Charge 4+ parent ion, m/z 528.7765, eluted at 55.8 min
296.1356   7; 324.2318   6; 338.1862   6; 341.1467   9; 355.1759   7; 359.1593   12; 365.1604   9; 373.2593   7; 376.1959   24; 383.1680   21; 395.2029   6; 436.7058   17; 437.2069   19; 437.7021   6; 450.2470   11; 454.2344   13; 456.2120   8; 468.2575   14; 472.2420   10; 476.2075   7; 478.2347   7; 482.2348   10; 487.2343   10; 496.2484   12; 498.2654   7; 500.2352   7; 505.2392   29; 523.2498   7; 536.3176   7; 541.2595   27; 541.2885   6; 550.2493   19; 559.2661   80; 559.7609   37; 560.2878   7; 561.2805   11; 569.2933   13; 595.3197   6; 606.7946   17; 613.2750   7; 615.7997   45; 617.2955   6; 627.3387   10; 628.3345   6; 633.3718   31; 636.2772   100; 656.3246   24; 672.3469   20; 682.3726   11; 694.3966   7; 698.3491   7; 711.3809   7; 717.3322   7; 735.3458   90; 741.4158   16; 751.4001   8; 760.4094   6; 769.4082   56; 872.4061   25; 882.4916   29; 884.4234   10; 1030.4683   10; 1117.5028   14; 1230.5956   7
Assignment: SLDKDPLLLSGTHVMEGSGR
Confidence: 0.99
Mods: none
Calculated mass: 2111.0681 Da
Backbone bonds with an ion: 12 of 19
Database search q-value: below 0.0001
Protein's organism: Homo sapiens
Order not shown by the fragments: S1-D5, G17-R20
Fragment matches: {"296.1356": "GTH internal", "359.1593": "DKD internal", "376.1959": "y4", "383.1680": "SGTH internal", "395.2029": "GTHV internal", "436.7058": "y8 2+", "437.2069": "y8 2+ isotope", "456.2120": "DKDP internal", "472.2420": "LDKD internal", "487.2343": "y9 2+", "505.2392": "y5", "541.2595": "b5-H2O", "550.2493": "y11-H2O 2+", "559.2661": "b5", "606.7946": "y12-H2O 2+", "615.7997": "y12 2+", "628.3345": "a6", "636.2772": "y6", "656.3246": "b6", "672.3469": "y13 2+", "717.3322": "y7-H2O", "735.3458": "y7", "741.4158": "a7", "751.4001": "b7-H2O", "769.4082": "b7", "872.4061": "y8", "882.4916": "b8", "1030.4683": "y10", "1117.5028": "y11", "1230.5956": "y12"}

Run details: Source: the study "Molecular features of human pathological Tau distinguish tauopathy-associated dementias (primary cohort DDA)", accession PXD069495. Organism of origin: Homo sapiens. Sample conditions: material: cerebral cortex; clinical group: chronic traumatic encephalopathy; extract: sarkosyl-insoluble fraction. The digest was prepared with trypsin. Measurements were performed with timsTOF Pro as the instrument.